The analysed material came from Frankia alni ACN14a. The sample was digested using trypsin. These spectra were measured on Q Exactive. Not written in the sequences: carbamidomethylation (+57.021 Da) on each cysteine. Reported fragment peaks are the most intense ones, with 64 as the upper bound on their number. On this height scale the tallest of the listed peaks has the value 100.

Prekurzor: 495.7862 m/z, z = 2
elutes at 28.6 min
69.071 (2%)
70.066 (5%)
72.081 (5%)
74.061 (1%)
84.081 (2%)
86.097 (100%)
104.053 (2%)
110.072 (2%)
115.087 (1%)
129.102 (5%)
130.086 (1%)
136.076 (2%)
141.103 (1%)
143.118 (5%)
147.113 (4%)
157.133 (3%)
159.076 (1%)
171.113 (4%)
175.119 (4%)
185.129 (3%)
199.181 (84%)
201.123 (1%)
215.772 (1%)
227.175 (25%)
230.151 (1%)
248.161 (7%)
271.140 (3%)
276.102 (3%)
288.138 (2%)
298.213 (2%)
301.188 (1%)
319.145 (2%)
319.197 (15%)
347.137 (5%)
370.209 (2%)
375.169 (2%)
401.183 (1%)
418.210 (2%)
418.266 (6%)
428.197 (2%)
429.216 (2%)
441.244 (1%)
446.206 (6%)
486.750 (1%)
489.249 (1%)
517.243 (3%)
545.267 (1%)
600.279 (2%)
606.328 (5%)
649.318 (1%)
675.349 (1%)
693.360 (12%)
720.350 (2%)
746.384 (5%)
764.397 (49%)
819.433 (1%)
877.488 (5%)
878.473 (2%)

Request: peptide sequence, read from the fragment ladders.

With a charge of 2+, the precursor at m/z 495.7862 amounts to 989.558 Da as a neutral molecule.

y series, read from the C-terminus, starting from water plus a proton (19.018):
y1 147.113: +128.095 = K
y2 248.161: +101.048 = T
y3 319.197: +71.036 = A
y4 418.266: +99.069 = V
y6 606.328: +188.062 = tentatively G + M, or S + T, order unknown
y7 693.360: +87.032 = S
y8 764.397: +71.037 = A
y9 877.488: +113.091 = L/I
Final y -> MH+: 113.08 = L/I

From the N-terminus, the b series, with one proton (1.007) as its origin:
b2 227.175: +226.168 = a gap consistent with L/I + L/I
b3 298.213: +71.038 = A

Result: LLAS<188.062>VATK, incomplete where a mass is shown. L is written for L/I.

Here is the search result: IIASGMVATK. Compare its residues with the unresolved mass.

188.062 = GM (calculated 188.062)
Calculated mass 989.558 Da; observed 989.558 Da.

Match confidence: high
What each peak is: 72.08 V immonium, 74.06 T immonium, 84.08 K-NH3 immonium, 86.10 L/I immonium, 104.05 M immonium, 129.10 y1-H2O, 130.09 y1-NH3, 143.12 VA-CO internal, 147.11 y1, 157.13 IA-CO internal, 159.08 AS internal, 171.11 VA internal, 185.13 IA internal, 199.18 a2, 227.18 b2, 230.15 y2-H2O, 248.16 y2, 276.10 SGM internal, 288.14 GMV internal, 298.21 b3, 301.19 y3-H2O, 319.20 y3, 347.14 ASGM internal, 375.17 SGMV internal, 418.27 y4, 606.33 y6, 675.35 y7-H2O, 693.36 y7, 746.38 y8-H2O, 764.40 y8, 877.49 y9